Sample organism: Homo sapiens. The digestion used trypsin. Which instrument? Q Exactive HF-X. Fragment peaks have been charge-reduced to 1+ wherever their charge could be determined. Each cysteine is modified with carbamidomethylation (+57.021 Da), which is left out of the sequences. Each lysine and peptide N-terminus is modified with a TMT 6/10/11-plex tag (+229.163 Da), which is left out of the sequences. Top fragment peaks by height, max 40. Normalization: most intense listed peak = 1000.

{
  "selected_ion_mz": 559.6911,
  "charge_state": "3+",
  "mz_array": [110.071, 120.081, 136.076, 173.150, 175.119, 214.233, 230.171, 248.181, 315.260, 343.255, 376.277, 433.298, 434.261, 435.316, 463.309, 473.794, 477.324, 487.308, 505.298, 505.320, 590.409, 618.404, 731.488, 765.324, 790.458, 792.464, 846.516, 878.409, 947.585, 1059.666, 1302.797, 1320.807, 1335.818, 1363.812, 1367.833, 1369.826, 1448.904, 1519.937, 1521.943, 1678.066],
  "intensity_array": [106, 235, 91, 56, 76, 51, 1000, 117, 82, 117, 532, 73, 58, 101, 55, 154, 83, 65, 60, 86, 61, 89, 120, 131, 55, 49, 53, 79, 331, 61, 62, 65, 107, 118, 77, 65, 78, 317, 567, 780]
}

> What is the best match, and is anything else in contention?
1) IMKDILEK: 0.99

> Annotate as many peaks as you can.
tag ion 230.17
a1 315.26
b1 343.26
y1 376.28
b4 2+ 473.79
y2-H2O 487.31
y2 505.32
y3 618.40
y4 731.49
y5 846.52
b5 1059.67

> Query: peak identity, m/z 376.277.
m/z 376.277 is labelled y1, which refers to the last residue (K), charge 1+.

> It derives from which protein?
Heat shock protein HSP 90-alpha (HSP90AA1, P07900), residues 574 to 581.

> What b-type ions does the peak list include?
b1, b4 and b5.